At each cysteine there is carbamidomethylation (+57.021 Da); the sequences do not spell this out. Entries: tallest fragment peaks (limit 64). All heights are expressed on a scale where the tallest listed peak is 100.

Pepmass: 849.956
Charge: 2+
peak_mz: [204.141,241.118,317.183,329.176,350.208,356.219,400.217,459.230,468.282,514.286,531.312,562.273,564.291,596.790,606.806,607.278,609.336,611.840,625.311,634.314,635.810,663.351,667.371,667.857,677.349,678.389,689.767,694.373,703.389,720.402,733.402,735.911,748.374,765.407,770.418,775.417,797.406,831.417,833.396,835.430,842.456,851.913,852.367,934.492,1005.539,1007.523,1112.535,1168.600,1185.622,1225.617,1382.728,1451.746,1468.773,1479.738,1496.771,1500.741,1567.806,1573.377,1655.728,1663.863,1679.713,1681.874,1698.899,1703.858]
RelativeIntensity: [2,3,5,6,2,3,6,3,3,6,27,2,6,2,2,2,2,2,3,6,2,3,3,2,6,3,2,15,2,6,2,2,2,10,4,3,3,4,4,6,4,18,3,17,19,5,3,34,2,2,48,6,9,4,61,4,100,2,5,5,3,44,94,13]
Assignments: {"y3 +NAL": 317.183, "y4 +K(+86.04)": 531.312, "y5 +Y": 694.373, "y6 +A": 765.407, "b3 +IIE": 356.219, "b6 +NLH": 720.402, "b7 +D": 835.430, "b8 +V": 934.492, "b9 +A": 1005.539, "b10 +Y": 1168.600, "b11 +K(+86.04)": 1382.728, "b12 +N": 1496.771, "b13 +A": 1567.806, "y4-NH3": 514.286, "y5-NH3": 677.349, "y6-NH3": 748.374, "y10-NH3²⁺": 606.806, "y11-H2O²⁺": 663.351, "b6-NH3": 703.389, "b12-NH3": 1479.738, "b13-H2O²⁺": 775.417, "a12": 1468.773, "prec": 1698.899, "internal-K(+86.04)NA": 400.217}
Ranked matches:
  IIENLHDVAYK(+86.04)NAL (probable)
Modified residues: hydroxyisobutyrylation on K11
Elemental formula: C77H123N19O24
Monoisotopic mass: 1697.8988 Da
Matched intensity: 71%
Backbone bonds with an ion: 9 of 13
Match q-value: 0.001
Protein's organism: Mus musculus
Observed mass: 1697.897 Da
Termini: one end was not made by the enzyme

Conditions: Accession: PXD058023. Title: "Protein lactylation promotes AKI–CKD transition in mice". organism=Mus musculus. The sample: material: kidney. enzyme=trypsin. Mass spectrometer: timsTOF Pro. Fragments with a clear isotope pattern were recalculated as singly charged ions.